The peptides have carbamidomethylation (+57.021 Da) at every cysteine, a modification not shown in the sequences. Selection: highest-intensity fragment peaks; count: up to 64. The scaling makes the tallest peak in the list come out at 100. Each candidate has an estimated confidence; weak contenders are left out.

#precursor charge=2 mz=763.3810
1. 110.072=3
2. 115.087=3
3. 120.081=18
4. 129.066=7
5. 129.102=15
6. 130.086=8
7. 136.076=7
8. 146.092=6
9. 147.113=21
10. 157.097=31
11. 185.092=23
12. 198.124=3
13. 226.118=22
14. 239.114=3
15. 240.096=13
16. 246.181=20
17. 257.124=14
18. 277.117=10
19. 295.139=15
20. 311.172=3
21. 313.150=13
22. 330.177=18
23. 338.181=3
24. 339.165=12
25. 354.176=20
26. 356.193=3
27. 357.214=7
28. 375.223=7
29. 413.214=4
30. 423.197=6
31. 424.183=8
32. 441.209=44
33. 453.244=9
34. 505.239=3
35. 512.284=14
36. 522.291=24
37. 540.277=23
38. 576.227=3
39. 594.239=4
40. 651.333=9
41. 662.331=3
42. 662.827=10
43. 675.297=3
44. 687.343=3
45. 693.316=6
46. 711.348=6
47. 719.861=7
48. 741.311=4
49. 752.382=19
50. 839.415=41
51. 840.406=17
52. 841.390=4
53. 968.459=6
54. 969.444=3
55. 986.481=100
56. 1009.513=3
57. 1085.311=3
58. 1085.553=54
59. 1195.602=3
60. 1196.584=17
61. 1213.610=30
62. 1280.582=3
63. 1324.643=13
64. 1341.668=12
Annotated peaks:
147.113 → y1+ +K
246.181 → y2+ +V
375.223 → y3+ +E
522.291 → y4+ +F
651.333 → y5+ +E
752.382 → y6+ +T
839.415 → y7+ +S
986.481 → y8+ +F
1085.553 → y9+ +V
1213.610 → y10+ +Q
1341.668 → y11+ +Q
719.861 → y12++ +P
185.092 → b2+ +SP
313.150 → b3+ +Q
441.209 → b4+ +Q
540.277 → b5+ +V
687.343 → b6+ +F
1280.582 → b11+
129.102 → y1-H2O+
130.086 → y1-NH3+
357.214 → y3-H2O+
1195.602 → y10-H2O+
1196.584 → y10-NH3+
1324.643 → y11-NH3+
662.331 → y11-H2O++
662.827 → y11-NH3++
711.348 → y12-NH3++
295.139 → b3-H2O+
423.197 → b4-H2O+
424.183 → b4-NH3+
157.097 → a2+
413.214 → a4+
512.284 → a5+
198.124 → internal-PQ-CO
226.118 → internal-PQ
257.124 → internal-QQ
277.117 → internal-EF
354.176 → internal-PQQ
356.193 → internal-QQV
453.244 → internal-PQQV
120.081 → imm. F
ID: SPQQVFSTEFEVK
Posterior probability: 99%
Elemental formula: C69H104N16O23
Calculated monoisotopic mass: 1524.7460 Da
Intensity explained: 84%
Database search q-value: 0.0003
Organism: Homo sapiens
Order not fixed by the main ion series: none

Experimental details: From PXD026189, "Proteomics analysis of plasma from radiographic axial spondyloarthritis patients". organism=Homo sapiens. Conditions of this sample: material: depleted plasma; treatment: adalimumab; clinical group: axial spondyloarthritis, non-responder. Proteins were cut into peptides with trypsin. Mass spectrometer: Q Exactive HF.